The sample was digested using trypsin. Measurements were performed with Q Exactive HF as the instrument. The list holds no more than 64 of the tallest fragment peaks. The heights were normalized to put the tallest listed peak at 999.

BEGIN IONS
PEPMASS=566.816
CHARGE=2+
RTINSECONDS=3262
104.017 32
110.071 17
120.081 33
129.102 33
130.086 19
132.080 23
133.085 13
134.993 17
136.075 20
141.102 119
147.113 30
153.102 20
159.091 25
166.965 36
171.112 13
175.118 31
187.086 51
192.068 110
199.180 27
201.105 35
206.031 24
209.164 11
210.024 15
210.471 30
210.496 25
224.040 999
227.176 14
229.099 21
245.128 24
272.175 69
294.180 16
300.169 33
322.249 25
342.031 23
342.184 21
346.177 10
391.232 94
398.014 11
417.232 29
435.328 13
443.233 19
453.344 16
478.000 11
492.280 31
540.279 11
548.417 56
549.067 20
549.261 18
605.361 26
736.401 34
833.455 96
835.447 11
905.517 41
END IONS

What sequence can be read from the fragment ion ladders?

From precursor m/z 566.816 and charge 2+, the neutral mass comes to 1131.617 Da.

We read the y series from the C-terminus, starting from water plus a proton (19.018):
y1 147.113: +128.095 = K
y2 294.180: +147.067 = F
y3 391.232: +97.052 = P
y4 492.280: +101.048 = T
y5 605.361: +113.081 = L/I
y6 736.401: +131.040 = M
y7 833.455: +97.054 = P
From the end of the y ladder to the whole peptide (MH+): 299.17 = perhaps L/I + W (order unknown)

Together the steps give <gap 299.17>PMLTPFK, with each open stretch written as its mass. L is written for L/I.

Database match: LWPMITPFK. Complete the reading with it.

Gap 299.17 -> LW (299.163)
Whole peptide: calculated 1131.615 Da, measured 1131.617.

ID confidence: 99%
Labelled peaks:
ion	m/z
y(7)	833.455
y(3)	391.232
a(2)	272.175
y(6)	736.401
immonium F	120.081
b(2)	300.169
y(1)-18	129.102
y(4)	492.280
y(1)	147.113
y(7)^2+	417.232
y(5)	605.361
immonium W	159.091
internal PMI	342.184
y(1)-17	130.086
internal PMIT	443.233
y(2)	294.180
internal MIT	346.177